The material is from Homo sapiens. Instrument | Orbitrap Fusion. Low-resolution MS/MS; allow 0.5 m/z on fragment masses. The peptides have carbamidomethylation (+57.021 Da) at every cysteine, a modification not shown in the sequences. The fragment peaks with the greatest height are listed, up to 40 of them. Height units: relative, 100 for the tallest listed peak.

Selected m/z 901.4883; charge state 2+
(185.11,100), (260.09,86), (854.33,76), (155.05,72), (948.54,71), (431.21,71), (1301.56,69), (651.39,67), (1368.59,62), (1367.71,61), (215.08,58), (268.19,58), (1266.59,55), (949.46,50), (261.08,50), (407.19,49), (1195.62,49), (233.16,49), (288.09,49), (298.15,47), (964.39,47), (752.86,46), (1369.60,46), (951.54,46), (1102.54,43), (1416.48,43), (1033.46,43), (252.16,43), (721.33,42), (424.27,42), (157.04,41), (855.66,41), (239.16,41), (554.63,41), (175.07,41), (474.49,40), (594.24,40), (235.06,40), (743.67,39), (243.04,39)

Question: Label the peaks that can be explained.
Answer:
155.05	y_1 +K(+8)
268.19	y_2 +L
431.21	y_3 +Y
594.24	y_4 +Y
854.33	y_6 +PY
1195.62	y_9 +LNN
1266.59	y_10 +A
1367.71	y_11 +T
752.86	y_12++ +H
185.11	b_2 +IA
298.15	b_3 +L
948.54	b_9
157.04	a_2
407.19	a_4
949.46	b_9 iso1
1368.59	y_11 iso1

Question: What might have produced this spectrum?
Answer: IALHTALNNPYYYLK(+8) [secure]

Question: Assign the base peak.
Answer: At m/z 185.11: b_2, corresponding to the first 2 residues (IA), charge 1+.

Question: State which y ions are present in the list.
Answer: y1, y2, y3, y4, y6, y9, y10, y11 and y12.